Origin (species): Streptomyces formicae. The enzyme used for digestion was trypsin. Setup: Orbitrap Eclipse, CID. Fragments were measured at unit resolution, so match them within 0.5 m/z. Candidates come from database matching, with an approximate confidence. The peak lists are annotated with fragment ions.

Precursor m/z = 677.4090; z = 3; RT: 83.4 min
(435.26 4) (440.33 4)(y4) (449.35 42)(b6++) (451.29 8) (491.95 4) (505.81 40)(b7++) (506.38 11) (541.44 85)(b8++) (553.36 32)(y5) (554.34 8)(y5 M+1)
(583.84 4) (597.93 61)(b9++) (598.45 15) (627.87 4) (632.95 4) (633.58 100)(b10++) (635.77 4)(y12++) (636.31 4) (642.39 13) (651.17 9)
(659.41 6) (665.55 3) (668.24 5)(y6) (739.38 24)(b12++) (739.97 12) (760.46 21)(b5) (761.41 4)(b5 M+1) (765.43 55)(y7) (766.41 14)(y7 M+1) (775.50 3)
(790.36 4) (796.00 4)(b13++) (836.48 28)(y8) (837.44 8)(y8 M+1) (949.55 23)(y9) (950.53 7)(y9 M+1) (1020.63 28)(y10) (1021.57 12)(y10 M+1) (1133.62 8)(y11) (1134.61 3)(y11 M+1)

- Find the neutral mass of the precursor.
  Computed: 2029.205 Da. Method: (m/z − 1.00728) × 3.

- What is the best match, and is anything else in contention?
  [TMTpro]-VVSVAHLALAPDLPAPR
Confidence: 99%

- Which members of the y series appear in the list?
  y4, y5, y6, y7, y8, y9, y10, y11 and y12.

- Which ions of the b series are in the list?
  b5, b6, b7, b8, b9, b10, b12 and b13.

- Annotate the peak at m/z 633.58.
  At m/z 633.58 the ion is b10++, which denotes the first 10 residues (VVSVAHLALA), charge 2+.

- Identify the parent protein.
  Putative Nudix-like regulator (KY5_5950, A0A291QHD8), residues 104 to 120.